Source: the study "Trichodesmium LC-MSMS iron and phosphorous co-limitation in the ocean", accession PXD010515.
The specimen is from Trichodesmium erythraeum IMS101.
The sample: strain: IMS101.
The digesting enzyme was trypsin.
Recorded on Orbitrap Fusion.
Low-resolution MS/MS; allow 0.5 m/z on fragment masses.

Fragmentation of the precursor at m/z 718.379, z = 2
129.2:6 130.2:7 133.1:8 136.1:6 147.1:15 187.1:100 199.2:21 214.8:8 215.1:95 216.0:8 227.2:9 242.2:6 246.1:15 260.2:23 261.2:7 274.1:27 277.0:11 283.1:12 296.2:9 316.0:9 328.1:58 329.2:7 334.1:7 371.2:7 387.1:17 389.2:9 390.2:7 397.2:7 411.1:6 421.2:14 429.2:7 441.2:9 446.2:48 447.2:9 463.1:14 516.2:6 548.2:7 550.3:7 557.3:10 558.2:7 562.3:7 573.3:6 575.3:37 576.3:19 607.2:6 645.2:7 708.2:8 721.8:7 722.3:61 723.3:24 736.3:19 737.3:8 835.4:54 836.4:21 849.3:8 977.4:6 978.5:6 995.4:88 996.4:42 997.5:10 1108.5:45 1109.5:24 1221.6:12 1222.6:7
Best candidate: DVLLC[Carbamidomethyl]LFEGEIK - almost certain
Intensity explained: 70% | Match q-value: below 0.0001 | Order not shown by the fragments: D1-V2
Marked peaks: {"147.1": "y1", "260.2": "y2", "389.2": "y3", "446.2": "y4", "575.3": "y5", "722.3": "y6", "835.4": "y7", "995.4": "y8", "1108.5": "y9", "1221.6": "y10", "215.1": "b2", "328.1": "b3", "441.2": "b4", "129.2": "y1-H2O", "130.2": "y1-NH3", "242.2": "y2-H2O", "371.2": "y3-H2O", "429.2": "y4-NH3", "557.3": "y5-H2O", "977.4": "y8-H2O", "187.1": "a2", "573.3": "a5", "447.2": "y4 M+1", "723.3": "y6 M+1", "836.4": "y7 M+1", "996.4": "y8 M+1", "1109.5": "y9 M+1", "1222.6": "y10 M+1"}